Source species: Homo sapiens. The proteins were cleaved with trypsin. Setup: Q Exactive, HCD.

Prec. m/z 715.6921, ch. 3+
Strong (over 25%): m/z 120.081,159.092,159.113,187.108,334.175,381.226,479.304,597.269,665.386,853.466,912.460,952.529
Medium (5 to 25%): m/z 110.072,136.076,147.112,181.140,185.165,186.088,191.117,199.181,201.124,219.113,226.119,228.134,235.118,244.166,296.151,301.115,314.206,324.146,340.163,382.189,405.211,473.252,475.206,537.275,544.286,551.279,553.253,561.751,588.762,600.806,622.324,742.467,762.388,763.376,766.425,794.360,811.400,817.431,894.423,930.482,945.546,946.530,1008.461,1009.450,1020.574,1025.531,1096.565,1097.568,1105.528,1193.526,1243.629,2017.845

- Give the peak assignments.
  181.140 y1, 479.304 y5, 665.386 y6, 766.425 y7, 853.466 y8, 952.529 y9, 382.189 b3, 553.253 b5, 794.360 b8, 1008.461 b10, 561.751 b11²⁺, 1193.526 b12, 597.269 b12²⁺, 588.762 b12-NH3²⁺, 186.088 int(GGA), 301.115 int(DNA), 110.072 immonium H, 159.092 immonium W

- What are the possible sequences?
  MIHGNPSGVDNAVSTWGGALR[Label:13C(6)] (99%)

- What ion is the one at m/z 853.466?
  At m/z 853.466 the ion is y8, which denotes the last 8 residues (STWGGALR), charge 1+.

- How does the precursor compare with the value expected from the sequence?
  We calculate m/z 715.6916, so the error is +0.8 ppm.

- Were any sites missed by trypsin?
  No, none.

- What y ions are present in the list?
  y1, y5, y6, y7, y8 and y9.